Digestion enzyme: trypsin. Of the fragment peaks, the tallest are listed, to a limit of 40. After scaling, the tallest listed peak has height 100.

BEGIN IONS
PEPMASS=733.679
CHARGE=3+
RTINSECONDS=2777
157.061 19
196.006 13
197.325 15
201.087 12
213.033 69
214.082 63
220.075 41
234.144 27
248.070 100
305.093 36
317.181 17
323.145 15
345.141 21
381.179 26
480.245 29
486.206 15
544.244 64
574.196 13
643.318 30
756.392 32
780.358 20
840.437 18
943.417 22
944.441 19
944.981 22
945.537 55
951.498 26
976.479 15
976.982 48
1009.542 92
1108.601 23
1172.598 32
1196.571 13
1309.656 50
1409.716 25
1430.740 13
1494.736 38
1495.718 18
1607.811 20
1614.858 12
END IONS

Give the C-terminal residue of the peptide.
K, that is, lysine.

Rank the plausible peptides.
SC[Carbamidomethyl]GSEAIGGAHYGPVLVYM[Oxidation]SK
Chance of being right: 99%
Other candidates: none found

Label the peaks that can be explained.
b(2) = 248.07 | y(9) = 1009.54 | y(4) = 544.24 | y(9)-64 = 945.54 | y(11) = 1309.66 | a(2) = 220.08 | y(14) = 1494.74 | b(3) = 305.09 | y(10) = 1172.60 | y(6) = 756.39 | y(5) = 643.32 | y(4)-64 = 480.25 | y(2) = 234.14 | y(3) = 381.18 | y(10)-64 = 1108.60 | int GSEA = 345.14 | y(15) = 1607.81 | y(3)-64 = 317.18 | int GGAH = 323.15 | y(19)^2 = 976.48 | y(14)-64 = 1430.74 | b(6)-18 = 574.20 | y(16)-64 = 1614.86 | int EA = 201.09

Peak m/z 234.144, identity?
Ion: y(2). m/z: 234.144. Corresponds to the last 2 residues (SK), charge 1+.

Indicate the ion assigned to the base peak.
The peak at m/z 248.070 is assigned to b(2), which represents the first 2 residues (SC), charge 1+.

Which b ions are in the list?
b2 and b3.

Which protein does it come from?
lytic cellulose monooxygenase (C4-dehydrogenating) (SMACR_04518, A0A8S8ZR64), residues 132 to 152.